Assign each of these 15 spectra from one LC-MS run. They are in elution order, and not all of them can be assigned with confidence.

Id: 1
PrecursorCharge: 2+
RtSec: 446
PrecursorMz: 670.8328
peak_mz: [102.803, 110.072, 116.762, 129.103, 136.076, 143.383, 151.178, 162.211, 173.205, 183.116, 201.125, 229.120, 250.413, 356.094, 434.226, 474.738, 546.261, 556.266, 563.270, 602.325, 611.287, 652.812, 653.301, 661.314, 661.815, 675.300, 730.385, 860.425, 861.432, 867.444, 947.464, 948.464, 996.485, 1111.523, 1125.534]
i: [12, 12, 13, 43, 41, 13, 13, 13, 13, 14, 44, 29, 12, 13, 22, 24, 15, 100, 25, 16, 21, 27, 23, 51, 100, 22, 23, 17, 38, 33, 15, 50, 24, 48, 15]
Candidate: SKEEHQAENLR - 90%
Modified residues: none | Theoretical neutral mass: 1339.6480 Da | Mass error: +2.2 ppm | Explained intensity: 19% | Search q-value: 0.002 | Observed mass: 1339.651 Da
Peak annotations: 110.072 = imm. H, 434.226 = y7++, 563.270 = y9++, 602.325 = y5, 611.287 = b5, 730.385 = y6, 867.444 = y7, 996.485 = y8, 1125.534 = y9

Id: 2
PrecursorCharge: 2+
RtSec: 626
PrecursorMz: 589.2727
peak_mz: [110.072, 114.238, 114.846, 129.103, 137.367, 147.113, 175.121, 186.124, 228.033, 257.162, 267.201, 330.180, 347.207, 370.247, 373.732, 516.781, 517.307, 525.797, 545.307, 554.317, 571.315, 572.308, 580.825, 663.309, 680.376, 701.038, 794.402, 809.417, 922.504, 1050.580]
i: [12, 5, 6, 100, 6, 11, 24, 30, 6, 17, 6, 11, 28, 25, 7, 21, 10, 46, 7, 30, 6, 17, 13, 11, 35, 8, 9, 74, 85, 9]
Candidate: not identified
Observed mass: 1176.531 Da

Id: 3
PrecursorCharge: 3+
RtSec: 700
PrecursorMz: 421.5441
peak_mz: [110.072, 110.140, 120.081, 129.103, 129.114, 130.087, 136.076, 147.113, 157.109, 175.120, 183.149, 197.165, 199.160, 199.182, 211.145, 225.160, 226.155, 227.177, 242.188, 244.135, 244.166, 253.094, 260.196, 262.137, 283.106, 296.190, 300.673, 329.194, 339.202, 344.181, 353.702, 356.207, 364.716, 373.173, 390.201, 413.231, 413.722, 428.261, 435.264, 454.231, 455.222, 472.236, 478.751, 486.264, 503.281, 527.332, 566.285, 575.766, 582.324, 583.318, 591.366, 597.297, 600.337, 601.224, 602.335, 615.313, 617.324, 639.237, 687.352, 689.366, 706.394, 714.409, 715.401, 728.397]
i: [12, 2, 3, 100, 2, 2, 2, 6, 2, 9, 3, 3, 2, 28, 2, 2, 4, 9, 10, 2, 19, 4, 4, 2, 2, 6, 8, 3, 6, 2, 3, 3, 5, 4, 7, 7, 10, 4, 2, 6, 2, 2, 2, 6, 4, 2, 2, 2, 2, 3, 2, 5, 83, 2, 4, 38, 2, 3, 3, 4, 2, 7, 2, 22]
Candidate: unassigned
Observed mass: 1261.610 Da

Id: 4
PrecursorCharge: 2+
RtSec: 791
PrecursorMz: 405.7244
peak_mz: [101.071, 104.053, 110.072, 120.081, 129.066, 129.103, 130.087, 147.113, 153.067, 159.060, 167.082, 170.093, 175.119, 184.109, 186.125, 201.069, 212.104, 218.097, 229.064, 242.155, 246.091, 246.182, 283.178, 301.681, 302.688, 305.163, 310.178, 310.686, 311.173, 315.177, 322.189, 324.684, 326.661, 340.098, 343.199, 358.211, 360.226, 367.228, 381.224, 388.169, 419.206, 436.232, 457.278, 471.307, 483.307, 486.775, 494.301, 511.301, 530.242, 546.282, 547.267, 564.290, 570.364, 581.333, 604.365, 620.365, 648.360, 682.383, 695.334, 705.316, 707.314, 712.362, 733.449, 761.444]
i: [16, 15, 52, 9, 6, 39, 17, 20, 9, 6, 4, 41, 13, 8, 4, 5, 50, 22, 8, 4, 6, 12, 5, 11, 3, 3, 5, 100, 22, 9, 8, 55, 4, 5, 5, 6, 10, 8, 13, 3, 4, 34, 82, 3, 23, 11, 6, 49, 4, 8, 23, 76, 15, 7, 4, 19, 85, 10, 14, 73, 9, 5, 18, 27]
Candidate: no peptide assigned
Observed mass: 809.434 Da
Part of the spectrum fits: GTRPVHIPNVK, 3+, precursor 406.58. Ions: 147.113 = y1, 246.182 = y2, 315.177 = b3, 360.226 = y3, 457.278 = y4, 511.301 = b5, 570.364 = y5, 648.360 = b6, 761.444 = b7

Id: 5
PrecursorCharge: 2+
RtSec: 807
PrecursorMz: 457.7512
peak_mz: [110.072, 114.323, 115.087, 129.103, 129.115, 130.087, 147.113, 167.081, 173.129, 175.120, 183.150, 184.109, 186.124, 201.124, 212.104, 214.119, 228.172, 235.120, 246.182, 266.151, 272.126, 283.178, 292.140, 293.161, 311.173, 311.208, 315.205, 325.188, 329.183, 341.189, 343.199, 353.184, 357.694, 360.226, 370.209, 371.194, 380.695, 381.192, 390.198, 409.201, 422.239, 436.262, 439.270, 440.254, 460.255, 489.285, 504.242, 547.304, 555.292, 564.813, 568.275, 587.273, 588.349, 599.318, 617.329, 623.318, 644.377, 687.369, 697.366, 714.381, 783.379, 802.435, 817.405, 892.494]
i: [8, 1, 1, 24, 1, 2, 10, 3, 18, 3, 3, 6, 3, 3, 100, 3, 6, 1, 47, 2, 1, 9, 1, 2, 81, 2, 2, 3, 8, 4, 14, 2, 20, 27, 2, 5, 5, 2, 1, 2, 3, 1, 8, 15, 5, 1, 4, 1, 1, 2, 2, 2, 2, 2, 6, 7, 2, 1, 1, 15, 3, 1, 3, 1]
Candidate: SLPLNNEK - 85%
Modified residues: none | Theoretical neutral mass: 913.4869 Da | Mass error: +1.0 ppm | Explained intensity: 20% | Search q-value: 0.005 | Observed mass: 913.488 Da
Peak annotations: 129.103 = y1-H2O, 130.087 = y1-NH3, 147.113 = y1, 173.129 = a2, 201.124 = b2, 357.694 = y6++, 390.198 = y3, 504.242 = y4, 599.318 = y5-H2O, 617.329 = y5, 714.381 = y6

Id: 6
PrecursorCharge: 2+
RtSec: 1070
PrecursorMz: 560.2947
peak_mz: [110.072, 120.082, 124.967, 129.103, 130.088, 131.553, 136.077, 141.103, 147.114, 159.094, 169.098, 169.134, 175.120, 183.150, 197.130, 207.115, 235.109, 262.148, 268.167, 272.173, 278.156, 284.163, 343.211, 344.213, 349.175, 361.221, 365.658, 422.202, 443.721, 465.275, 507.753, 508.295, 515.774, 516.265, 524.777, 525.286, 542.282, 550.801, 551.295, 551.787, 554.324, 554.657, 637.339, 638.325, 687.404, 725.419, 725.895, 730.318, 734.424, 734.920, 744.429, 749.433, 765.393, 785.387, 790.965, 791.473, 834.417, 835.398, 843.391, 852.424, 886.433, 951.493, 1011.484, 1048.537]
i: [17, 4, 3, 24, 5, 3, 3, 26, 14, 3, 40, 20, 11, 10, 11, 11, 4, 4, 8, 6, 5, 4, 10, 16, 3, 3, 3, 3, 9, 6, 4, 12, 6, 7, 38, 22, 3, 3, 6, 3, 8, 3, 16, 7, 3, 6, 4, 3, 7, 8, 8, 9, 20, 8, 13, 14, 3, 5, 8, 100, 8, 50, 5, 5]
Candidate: none found
Observed mass: 1118.575 Da

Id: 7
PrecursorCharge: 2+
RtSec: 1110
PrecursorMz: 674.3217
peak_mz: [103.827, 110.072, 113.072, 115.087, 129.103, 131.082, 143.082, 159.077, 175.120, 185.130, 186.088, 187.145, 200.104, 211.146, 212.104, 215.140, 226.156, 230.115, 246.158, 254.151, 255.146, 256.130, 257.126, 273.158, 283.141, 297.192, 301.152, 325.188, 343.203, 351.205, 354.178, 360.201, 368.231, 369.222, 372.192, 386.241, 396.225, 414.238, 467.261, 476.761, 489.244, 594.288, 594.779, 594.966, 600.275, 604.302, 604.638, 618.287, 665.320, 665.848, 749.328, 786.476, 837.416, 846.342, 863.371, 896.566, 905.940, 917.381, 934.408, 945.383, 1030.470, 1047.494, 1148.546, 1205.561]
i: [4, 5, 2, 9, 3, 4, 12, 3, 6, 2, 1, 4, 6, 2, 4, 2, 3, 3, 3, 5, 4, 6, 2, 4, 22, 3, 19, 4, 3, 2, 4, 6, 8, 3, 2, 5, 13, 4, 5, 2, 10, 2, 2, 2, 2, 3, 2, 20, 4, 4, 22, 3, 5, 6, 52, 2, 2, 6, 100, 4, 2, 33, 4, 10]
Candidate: no reliable match
Observed mass: 1346.629 Da

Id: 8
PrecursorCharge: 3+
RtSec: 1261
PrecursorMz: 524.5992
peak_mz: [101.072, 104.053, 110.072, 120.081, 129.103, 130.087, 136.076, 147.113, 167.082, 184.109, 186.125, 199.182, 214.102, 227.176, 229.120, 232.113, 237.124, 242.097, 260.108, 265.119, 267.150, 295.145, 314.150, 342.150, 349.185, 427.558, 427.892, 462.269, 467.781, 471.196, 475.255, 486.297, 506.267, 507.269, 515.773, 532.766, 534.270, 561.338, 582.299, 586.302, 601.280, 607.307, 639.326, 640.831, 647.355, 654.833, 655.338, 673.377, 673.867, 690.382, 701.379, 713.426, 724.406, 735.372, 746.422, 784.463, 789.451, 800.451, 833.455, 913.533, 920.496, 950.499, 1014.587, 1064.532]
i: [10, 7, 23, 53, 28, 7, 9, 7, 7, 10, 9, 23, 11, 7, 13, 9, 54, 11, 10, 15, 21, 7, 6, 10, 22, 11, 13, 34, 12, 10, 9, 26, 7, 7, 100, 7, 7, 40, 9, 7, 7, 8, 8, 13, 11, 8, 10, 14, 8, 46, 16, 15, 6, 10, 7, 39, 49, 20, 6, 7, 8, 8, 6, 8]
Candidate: no peptide assigned
Observed mass: 1570.776 Da

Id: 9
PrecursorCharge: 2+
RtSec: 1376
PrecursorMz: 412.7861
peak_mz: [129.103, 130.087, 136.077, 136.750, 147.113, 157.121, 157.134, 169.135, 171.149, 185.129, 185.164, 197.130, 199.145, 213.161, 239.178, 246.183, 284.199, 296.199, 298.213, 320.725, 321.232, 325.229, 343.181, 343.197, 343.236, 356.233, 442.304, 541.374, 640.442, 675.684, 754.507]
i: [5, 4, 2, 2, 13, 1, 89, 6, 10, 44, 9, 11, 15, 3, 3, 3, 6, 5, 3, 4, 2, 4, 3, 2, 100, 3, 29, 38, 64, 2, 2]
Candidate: LVAVVPVK - 95%
Modified residues: none | Theoretical neutral mass: 823.5531 Da | Mass error: +5.5 ppm | Explained intensity: 53% | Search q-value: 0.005 | Observed mass: 823.558 Da
Peak annotations: 129.103 = y1-H2O, 130.087 = y1-NH3, 147.113 = y1, 169.135 = int(VP-CO), 171.149 = int(VV-CO), 185.164 = a2, 197.130 = int(VP), 199.145 = int(VV), 213.161 = b2, 246.183 = y2, 284.199 = b3, 296.199 = int(VVP), 343.236 = y3, 442.304 = y4, 541.374 = y5

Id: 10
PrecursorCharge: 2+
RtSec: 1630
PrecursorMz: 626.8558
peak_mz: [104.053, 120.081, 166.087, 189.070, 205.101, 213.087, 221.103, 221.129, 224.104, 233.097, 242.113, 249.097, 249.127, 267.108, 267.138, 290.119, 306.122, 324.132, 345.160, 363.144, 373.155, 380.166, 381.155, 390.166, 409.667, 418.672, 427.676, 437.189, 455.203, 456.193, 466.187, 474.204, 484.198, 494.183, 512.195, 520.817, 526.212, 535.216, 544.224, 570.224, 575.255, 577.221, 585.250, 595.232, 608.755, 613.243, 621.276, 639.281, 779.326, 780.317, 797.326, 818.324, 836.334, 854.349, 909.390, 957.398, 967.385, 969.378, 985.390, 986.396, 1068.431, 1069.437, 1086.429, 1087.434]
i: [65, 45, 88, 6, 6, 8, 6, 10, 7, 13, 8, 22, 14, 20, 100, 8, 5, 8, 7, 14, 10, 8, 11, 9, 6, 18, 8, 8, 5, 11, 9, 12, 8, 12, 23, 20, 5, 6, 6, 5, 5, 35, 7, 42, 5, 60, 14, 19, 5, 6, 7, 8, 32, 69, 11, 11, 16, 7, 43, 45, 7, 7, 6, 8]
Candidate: unknown
Observed mass: 1251.697 Da

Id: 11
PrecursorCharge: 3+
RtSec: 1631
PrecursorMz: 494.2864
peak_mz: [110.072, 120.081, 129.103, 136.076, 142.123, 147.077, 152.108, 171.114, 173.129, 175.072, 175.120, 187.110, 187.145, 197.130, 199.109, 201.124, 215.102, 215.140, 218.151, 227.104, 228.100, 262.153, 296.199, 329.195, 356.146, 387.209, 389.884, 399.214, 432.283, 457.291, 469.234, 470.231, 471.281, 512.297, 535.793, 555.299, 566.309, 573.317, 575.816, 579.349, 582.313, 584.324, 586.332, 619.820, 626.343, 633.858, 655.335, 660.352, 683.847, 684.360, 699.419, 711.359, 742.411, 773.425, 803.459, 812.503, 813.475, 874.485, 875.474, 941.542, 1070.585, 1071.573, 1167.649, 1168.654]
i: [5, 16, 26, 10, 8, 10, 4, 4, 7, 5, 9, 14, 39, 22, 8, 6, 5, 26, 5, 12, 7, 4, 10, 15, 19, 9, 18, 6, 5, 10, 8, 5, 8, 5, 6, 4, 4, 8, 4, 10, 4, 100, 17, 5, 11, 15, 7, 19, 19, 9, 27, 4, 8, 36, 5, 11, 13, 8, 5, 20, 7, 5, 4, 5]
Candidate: LTVPESILEK(+42.01)PGR - 85%
Modified residues: acetylation on K10 | Theoretical neutral mass: 1479.8297 Da | Mass error: +5.2 ppm | Explained intensity: 40% | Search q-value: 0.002 | Observed mass: 1479.837 Da
Peak annotations: 175.120 = y1, 187.145 = a2, 197.130 = b2-H2O, 215.140 = b2, 296.199 = b3-H2O, 329.195 = y3, 389.884 = y10+++, 471.281 = y8++, 535.793 = y9++, 575.816 = y10-NH3++, 584.324 = y10++, 633.858 = y11++, 941.542 = y8, 1070.585 = y9, 1167.649 = y10, 1168.654 = y10 iso1

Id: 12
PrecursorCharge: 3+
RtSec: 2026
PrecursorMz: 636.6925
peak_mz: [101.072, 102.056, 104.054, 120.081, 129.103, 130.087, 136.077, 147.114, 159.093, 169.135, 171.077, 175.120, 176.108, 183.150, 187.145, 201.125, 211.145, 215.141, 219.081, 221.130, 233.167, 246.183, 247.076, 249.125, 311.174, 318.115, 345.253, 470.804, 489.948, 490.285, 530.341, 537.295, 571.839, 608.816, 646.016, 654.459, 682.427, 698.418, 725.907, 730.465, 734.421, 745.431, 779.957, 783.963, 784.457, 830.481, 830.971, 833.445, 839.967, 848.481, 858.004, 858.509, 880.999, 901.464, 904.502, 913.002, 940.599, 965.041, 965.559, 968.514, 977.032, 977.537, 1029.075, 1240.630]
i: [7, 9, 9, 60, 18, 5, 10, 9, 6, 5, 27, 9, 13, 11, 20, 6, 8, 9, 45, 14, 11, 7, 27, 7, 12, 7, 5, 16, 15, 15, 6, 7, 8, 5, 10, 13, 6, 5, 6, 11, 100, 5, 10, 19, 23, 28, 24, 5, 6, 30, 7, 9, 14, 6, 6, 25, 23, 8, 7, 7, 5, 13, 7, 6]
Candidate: FTTYERVDELPLVVVK - 98%
Modified residues: none | Theoretical neutral mass: 1907.0404 Da | Mass error: +8.0 ppm | Explained intensity: 24% | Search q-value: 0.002 | Observed mass: 1907.056 Da
Peak annotations: 102.056 = imm. E, 120.081 = imm. F, 129.103 = y1-H2O, 130.087 = y1-NH3, 136.077 = imm. Y, 147.114 = y1, 221.130 = a2, 246.183 = y2, 249.125 = b2, 345.253 = y3, 654.459 = y6, 698.418 = y12++, 779.957 = y13++, 830.481 = y14++, 880.999 = y15++

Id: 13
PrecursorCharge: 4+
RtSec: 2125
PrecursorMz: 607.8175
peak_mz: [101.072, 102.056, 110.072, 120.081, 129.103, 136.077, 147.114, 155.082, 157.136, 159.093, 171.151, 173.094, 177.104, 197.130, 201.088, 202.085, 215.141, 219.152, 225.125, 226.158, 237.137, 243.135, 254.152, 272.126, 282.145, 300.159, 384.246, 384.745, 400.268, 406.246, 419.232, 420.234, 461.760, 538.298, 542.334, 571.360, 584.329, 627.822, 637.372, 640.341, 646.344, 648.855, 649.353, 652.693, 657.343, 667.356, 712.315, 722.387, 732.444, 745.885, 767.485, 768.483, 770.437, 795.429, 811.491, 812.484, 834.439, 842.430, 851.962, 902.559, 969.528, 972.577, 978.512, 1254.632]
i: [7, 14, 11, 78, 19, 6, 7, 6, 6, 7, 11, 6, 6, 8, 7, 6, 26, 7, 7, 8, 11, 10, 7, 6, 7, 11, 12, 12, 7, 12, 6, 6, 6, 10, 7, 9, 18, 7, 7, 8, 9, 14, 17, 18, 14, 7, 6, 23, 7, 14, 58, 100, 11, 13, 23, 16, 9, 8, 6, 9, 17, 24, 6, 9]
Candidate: unassigned
Observed mass: 2427.241 Da

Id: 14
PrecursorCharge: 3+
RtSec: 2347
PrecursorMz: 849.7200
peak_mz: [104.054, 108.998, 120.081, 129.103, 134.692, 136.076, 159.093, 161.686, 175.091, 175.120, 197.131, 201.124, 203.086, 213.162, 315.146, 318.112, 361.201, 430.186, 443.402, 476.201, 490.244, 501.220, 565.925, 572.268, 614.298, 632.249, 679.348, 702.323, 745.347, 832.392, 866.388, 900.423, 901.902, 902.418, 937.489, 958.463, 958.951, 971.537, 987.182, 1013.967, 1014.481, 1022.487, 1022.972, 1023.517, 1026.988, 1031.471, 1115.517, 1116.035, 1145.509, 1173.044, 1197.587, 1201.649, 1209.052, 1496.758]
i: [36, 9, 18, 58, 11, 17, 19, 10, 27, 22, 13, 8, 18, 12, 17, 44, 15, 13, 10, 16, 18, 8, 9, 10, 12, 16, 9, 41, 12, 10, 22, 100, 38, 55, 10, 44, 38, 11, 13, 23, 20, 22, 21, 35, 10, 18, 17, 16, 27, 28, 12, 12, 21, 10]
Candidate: MADWQIAEEAEK(+42.01)NM(+15.99)PTPGEWR - 98%
Modified residues: acetylation on K12 and oxidation on M14 | Theoretical neutral mass: 2546.1206 Da | Mass error: +6.9 ppm | Explained intensity: 39% | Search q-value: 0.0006 | Observed mass: 2546.138 Da
Peak annotations: 104.054 = imm. M, 159.093 = imm. W, 175.091 = a2, 175.120 = y1, 203.086 = b2, 318.112 = b3, 361.201 = y2, 490.244 = y3, 632.249 = b5, 745.347 = b6, 866.388 = y14++, 901.902 = b15++, 958.463 = y16++, 1013.967 = y17-NH3++, 1022.487 = y17++, 1115.517 = y18++, 1145.509 = b10, 1173.044 = y19++

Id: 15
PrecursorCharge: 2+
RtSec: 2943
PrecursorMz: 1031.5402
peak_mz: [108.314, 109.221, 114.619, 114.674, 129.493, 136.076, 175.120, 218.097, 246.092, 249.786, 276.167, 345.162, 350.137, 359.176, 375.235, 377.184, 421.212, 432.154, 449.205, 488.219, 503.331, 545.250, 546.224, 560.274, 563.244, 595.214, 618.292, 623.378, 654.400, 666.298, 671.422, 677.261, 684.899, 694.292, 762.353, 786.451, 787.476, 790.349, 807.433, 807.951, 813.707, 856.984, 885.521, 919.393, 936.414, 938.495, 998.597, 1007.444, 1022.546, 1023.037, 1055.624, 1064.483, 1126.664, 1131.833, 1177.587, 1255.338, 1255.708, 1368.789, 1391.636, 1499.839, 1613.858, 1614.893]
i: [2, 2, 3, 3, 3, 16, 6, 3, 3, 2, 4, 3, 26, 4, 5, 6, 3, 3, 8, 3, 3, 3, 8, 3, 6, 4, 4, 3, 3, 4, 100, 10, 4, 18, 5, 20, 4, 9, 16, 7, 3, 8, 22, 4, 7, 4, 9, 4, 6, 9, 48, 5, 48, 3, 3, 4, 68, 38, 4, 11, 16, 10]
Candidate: TSQM(+15.99)TELENLINDLIRR - 20%; alternatively TSQM(+15.99)TELENLIDNLIRR - 15%
Observed mass: 2061.066 Da
Peak annotations (top candidate): 175.120 = y1, 654.400 = y5-H2O, 684.899 = y11++, 786.451 = y6, 1126.664 = y9, 1255.708 = y10, 1368.789 = y11

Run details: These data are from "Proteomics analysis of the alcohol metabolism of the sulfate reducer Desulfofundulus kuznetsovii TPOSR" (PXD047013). Material from Desulfofundulus sp. TPOSR was analysed. Protein digestion was performed with trypsin. Instrument: Orbitrap Exploris 480 (fragmentation by HCD).